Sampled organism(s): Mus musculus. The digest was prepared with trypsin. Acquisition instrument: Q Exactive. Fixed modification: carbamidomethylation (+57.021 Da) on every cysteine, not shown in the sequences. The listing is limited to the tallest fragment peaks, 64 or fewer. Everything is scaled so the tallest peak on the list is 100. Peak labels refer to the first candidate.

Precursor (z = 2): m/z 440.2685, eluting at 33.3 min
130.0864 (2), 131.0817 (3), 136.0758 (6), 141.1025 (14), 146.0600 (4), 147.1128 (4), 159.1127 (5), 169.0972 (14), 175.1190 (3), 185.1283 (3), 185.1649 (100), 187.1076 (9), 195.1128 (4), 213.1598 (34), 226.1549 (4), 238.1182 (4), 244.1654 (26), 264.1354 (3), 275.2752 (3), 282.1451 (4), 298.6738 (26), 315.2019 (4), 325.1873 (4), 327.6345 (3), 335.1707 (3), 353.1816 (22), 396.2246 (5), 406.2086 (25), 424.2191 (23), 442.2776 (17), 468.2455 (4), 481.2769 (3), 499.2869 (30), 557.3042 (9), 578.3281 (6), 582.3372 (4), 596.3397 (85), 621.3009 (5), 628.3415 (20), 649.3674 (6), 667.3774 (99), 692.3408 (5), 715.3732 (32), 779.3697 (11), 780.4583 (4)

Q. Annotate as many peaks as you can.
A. 147.1128 y1+ +K | 244.1654 y2+ +P | 315.2019 y3+ +A | 499.2869 y5+ +PS | 596.3397 y6+ +P | 298.6738 y6++ | 667.3774 y7+ +A | 780.4583 y8+ +I | 213.1598 b2+ +VI | 130.0864 y1-NH3+ | 226.1549 y2-H2O+ | 481.2769 y5-H2O+ | 578.3281 y6-H2O+ | 649.3674 y7-H2O+ | 325.1873 y7-H2O++ | 185.1649 a2+ | 141.1025 AP-CO internal | 169.0972 AP internal | 185.1283 IA internal | 195.1128 PP internal | 264.1354 PPS-H2O internal | 282.1451 PPS internal | 353.1816 APPS internal

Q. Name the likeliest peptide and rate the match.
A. VIAPPSAPK (very high)

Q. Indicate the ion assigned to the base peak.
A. Assignment for m/z 185.1649: a2+, i.e. the first 2 residues (VI), charge 1+, minus CO.